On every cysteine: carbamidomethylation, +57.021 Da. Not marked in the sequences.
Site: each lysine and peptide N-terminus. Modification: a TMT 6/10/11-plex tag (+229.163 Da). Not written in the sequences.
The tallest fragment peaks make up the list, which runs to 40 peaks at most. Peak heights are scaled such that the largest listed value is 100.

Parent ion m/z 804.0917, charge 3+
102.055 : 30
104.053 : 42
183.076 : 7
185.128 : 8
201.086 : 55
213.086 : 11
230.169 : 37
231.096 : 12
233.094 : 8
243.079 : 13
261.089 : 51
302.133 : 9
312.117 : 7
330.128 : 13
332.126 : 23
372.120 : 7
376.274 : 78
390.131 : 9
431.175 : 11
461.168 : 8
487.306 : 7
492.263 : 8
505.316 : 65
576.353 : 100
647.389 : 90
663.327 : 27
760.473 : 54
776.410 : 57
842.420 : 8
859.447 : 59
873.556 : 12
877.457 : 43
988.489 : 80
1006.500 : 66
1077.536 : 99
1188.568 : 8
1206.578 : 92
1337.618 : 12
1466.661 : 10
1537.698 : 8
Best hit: FDGNITEAEMEAILAAEK
Match probability: 99%
Modified residues: only the fixed ones
Formula: C100[13C]8H174N22[15N]2O35S
Mass error: +1.2 ppm
Cleavages seen: 15 of 17
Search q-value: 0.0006
Organism: Nematostella vectensis
Neutral mass: 2409.253 Da
Residues the ladder does not order: F1-D2, G3-N4
Assigned peaks: y1+ (376.274), y2+ (505.316), y3+ (576.353), y4+ (647.389), y5+ (760.473), y6+ (873.556), b2+ (492.263), b4+ (663.327), b5+ (776.410), b6+ (877.457), b7+ (1006.500), b8+ (1077.536), b9+ (1206.578), b10+ (1337.618), b11+ (1466.661), b12+ (1537.698), y2-H2O+ (487.306), b6-H2O+ (859.447), b7-H2O+ (988.489), b9-H2O+ (1188.568), int. EA-H2O (183.076), int. AI (185.128), int. EA (201.086), int. TE-H2O (213.086), int. TE (231.096), int. EM-CO (233.094), int. EM-H2O (243.079), int. EM (261.089), int. TEA (302.133), int. EAE-H2O (312.117), int. EAE (330.128), int. AEM (332.126), int. EME-H2O (372.120), int. EME (390.131), int. TEAE (431.175), int. EAEM (461.168), immonium E (102.055), immonium M (104.053), whole tag (230.169)

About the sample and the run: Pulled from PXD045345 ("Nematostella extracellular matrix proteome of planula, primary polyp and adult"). Sample origin: Nematostella vectensis. Experimental condition: material: decellularized mesoglea (extracellular matrix). Protease used: trypsin. Note that the instrument was Q Exactive.